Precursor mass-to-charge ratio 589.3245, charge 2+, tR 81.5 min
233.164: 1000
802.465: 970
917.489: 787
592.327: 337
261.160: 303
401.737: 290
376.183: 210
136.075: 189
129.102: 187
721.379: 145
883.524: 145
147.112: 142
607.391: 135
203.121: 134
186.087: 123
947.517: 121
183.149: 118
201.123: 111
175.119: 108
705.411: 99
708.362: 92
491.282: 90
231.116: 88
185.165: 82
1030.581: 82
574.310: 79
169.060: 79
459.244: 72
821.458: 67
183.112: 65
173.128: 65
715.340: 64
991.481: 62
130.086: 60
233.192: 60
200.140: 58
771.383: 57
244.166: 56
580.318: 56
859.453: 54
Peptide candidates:
  FLDPITSSGIK, probability 99%
Elemental formula: C54H88N12O17; Mass error: -3.9 ppm; Matched intensity: 68%; Bond coverage: 7 of 10; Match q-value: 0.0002; Specificity: one end was not made by the enzyme
Explained peaks: y1 (147.11), y5 (491.28), y6 (592.33), y7 (705.41), y8 (802.47), y8++ (401.74), y9 (917.49), y9++ (459.24), y10 (1030.58), b2 (261.16), b3 (376.18), y1-H2O (129.10), y1-NH3 (130.09), y6-H2O (574.31), a2 (233.16), precursor-H2O++ (580.32)

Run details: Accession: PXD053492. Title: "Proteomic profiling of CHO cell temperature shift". Organism of origin: Cricetulus griseus. Sample details: strain: CHO-K1 (monoclonal antibody producing); material: cells; medium: SFM-II; treatment: 37 °C (no shift). The proteins had been digested by trypsin. The fragmentation method was HCD, and the measurements were made on Orbitrap Eclipse.